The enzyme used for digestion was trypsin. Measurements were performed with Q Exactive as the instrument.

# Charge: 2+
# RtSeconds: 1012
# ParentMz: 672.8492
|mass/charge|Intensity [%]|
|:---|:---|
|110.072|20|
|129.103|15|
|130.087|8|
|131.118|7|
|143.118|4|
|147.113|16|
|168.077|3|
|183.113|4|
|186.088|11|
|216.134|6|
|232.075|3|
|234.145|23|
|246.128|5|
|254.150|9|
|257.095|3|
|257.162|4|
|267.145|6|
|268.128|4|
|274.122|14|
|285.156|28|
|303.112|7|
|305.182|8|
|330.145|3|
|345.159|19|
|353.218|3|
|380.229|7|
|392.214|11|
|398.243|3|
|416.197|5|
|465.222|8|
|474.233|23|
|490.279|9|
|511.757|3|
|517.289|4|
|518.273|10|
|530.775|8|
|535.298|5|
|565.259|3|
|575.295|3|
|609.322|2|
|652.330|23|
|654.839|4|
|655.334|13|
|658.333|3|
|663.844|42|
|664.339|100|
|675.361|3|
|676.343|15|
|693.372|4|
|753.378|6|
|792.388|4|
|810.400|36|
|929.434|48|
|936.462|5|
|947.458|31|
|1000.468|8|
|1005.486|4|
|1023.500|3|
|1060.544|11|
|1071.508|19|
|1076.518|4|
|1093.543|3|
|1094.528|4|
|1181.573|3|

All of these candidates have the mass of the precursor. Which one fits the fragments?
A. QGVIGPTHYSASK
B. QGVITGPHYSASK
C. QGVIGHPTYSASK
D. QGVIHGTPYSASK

Option D: QGVIHGTPYSASK.

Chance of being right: 99%
Explained peaks:
m/z 664.34: parent-17^2+
m/z 663.84: parent-18^2+
m/z 810.40: y8
m/z 947.46: y9
m/z 285.16: b3
m/z 234.15: y2
m/z 652.33: y6
m/z 474.23: y9^2+
m/z 110.07: immonium H
m/z 147.11: y1
m/z 676.34: b7-17
m/z 129.10: y1-18
m/z 1060.54: y10
m/z 186.09: b2
m/z 392.21: y4
m/z 518.27: b5-17
m/z 305.18: y3
m/z 530.78: y10^2+
m/z 130.09: y1-17
m/z 380.23: b4-18
m/z 267.15: b3-18
m/z 753.38: y7
m/z 216.13: y2-18
m/z 936.46: b9-17
m/z 535.30: b5
m/z 257.16: a3
m/z 693.37: b7
m/z 1094.53: b11-17
m/z 792.39: y8-18
m/z 268.13: b3-17
m/z 517.29: b5-18
m/z 168.08: b2-18
m/z 575.30: b6-17
m/z 1023.50: b10-17
m/z 511.76: b10-18^2+
m/z 1093.54: b11-18
m/z 675.36: b7-18
m/z 398.24: b4